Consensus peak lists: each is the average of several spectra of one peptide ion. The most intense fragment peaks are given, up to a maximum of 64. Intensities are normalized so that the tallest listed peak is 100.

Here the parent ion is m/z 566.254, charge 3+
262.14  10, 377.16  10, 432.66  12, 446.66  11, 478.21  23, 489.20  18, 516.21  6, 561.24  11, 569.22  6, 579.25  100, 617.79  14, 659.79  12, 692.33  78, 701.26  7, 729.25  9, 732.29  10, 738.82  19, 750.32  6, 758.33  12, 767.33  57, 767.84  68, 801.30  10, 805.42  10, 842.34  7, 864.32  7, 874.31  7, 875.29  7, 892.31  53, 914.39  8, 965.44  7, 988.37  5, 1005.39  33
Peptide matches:
1. YGSAHTDC[+57.0215]IITTDDK [almost certain]
Modified residues: carbamidomethylation on C8
Molecular formula: C70H109N19O28S
Explained intensity: 83%
Order not shown by the fragments: S3-A4, T6-D7, D14-K15
Ion assignments:
262.14  10 (y2), 377.16  10 (y3), 432.66  12 (?), 446.66  11 (b8++), 478.21  23 (y4), 489.20  18 (?), 516.21  6 (b5), 561.24  11 (y5-H2O), 569.22  6 (?), 579.25  100 (y5), 617.79  14 (?), 659.79  12 (y11++), 692.33  78 (y6), 701.26  7 (?), 729.25  9 (?), 732.29  10 (b7), 738.82  19 (y13++), 750.32  6 (?), 758.33  12 (y14-H2O++), 767.33  57 (y14++), 767.84  68 (y14++ iso1), 801.30  10 (?), 805.42  10 (y7), 842.34  7 (?), 864.32  7 (a8), 874.31  7 (b8-H2O), 875.29  7 (?), 892.31  53 (b8), 914.39  8 (?), 965.44  7 (y8), 988.37  5 (?), 1005.39  33 (b9)

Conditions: Sample species: Zea mays. Fragmentation was done with CID.